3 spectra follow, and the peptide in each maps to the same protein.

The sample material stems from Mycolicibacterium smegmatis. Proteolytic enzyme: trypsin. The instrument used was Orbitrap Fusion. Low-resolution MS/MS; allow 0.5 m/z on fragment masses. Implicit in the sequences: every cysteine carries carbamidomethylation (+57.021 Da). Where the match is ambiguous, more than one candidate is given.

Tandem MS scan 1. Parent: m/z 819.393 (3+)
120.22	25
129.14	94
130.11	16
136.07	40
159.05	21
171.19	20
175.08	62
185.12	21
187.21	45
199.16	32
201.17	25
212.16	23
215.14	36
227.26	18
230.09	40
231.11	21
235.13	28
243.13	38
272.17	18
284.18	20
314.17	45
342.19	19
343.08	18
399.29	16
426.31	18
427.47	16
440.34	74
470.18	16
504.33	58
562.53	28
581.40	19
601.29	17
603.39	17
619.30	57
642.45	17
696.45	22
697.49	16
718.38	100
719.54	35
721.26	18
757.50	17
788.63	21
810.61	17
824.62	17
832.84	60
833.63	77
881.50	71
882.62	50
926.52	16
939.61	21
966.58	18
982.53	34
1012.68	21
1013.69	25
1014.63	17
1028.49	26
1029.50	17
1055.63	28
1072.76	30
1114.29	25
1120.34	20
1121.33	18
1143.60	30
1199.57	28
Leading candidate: TKPPLCIDTESADFYVDTLDR - 99%
Peak labels: y1 175.08; y4 504.33; y5 619.30; y6 718.38; y7 881.50; y8 1028.49; y9 1143.60; y19++ 1114.29; b2 230.09; b7 810.61; b14++ 788.63; y2-H2O 272.17; y5-H2O 601.29; y11-H2O++ 642.45; y13-H2O++ 757.50; b2-H2O 212.16; immonium F 120.22; immonium Y 136.07; y6 M+1 719.54; y7 M+1 882.62; y8 M+1 1029.50

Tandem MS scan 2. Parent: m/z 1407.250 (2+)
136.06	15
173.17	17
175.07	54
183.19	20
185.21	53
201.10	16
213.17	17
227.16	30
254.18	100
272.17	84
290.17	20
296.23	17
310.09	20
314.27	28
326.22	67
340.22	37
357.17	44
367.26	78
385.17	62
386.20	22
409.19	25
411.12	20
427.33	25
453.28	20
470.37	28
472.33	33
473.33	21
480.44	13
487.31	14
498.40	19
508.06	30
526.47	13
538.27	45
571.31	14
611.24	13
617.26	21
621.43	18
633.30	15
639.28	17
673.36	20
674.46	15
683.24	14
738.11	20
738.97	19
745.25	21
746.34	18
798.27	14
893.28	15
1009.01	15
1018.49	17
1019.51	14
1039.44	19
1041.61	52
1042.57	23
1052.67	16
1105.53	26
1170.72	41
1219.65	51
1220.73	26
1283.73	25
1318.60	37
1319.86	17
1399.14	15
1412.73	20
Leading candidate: LASLLPDPLDTVFLVNSGSEASDLALR - 99%
Peak labels: y1 175.07; y4 472.33; y10 1018.49; y11 1105.53; y12 1219.65; y13 1318.60; y20++ 1052.67; b2 185.21; b3 272.17; b4 385.17; b5 498.40; b3-H2O 254.18; b4-H2O 367.26; b5-H2O 480.44; a5 470.37; b4 M+1 386.20; y10 M+1 1019.51; y12 M+1 1220.73

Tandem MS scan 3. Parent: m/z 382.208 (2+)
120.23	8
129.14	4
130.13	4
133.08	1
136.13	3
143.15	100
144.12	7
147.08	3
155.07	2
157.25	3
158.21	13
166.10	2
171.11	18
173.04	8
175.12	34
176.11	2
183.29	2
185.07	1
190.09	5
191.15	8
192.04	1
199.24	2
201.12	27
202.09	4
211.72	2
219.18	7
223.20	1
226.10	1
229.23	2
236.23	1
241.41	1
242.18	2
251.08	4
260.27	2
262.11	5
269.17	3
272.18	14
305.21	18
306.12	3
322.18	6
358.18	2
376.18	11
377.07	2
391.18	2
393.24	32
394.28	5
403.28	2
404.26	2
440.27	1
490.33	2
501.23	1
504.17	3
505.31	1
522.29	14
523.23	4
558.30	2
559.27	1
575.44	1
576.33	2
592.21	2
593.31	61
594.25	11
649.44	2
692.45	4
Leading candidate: AVAEAFR - 99%
Peak labels: y1 175.12; y2 322.18; y3 393.24; y4 522.29; y5 593.31; y6 692.45; b2 171.11; y2-NH3 305.21; y3-NH3 376.18; y4-H2O 504.17; a2 143.15; immonium F 120.23; y3-NH3 M+1 377.07; y3 M+1 394.28; y4-H2O M+1 505.31; y4 M+1 523.23; y5 M+1 594.25

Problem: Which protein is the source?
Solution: Aminotransferase class-III (MSMEG_5211, A0R2R8).

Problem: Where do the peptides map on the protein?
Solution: LASLLPDPLDTVFLVNSGSEASDLALR (639-665), AVAEAFR (835-841), TKPPLCIDTESADFYVDTLDR (951-971).

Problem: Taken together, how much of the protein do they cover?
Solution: 6% coverage, from 55 of 977 residues.